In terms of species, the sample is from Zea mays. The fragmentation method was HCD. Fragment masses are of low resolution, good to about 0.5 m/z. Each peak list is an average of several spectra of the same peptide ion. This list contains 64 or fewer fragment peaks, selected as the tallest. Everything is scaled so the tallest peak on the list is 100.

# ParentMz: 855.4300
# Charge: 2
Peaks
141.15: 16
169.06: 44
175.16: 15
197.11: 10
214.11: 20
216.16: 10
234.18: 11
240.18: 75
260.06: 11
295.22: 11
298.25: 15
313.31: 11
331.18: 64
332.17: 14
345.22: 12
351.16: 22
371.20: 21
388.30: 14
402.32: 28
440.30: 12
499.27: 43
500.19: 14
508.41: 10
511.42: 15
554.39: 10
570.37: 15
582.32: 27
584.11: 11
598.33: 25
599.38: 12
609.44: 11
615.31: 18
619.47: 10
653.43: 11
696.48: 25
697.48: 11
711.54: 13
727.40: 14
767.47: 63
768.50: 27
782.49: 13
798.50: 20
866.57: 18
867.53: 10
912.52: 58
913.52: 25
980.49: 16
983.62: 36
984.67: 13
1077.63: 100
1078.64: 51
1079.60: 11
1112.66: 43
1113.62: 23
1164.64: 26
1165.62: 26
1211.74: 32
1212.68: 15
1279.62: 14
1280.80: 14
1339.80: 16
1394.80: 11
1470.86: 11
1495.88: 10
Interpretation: PAAMQVEAPAEAAAAPSK
Probability: 99%
Modified residues: none
Chemical formula: C73H120N20O25S
Monoisotopic mass: 1708.8454 Da
Intensity explained: 60%
Peaks accounted for:
a2: 141.15
b2: 169.06
y2-H2O: 216.16
y2: 234.18
b3: 240.18
y3-H2O: 313.31
y3: 331.18
b4: 371.20
y4: 402.32
b5: 499.27
b5 isotope: 500.19
a6: 570.37
b6: 598.33
b6 isotope: 599.38
y7: 615.31
b7: 727.40
b8: 798.50
y10: 912.52
y10 isotope: 913.52
y11: 983.62
y11 isotope: 984.67
b11-H2O: 1077.63
b11-H2O isotope: 1078.64
y12: 1112.66
y12 isotope: 1113.62
y13: 1211.74
y13 isotope: 1212.68
y14: 1339.80
y15: 1470.86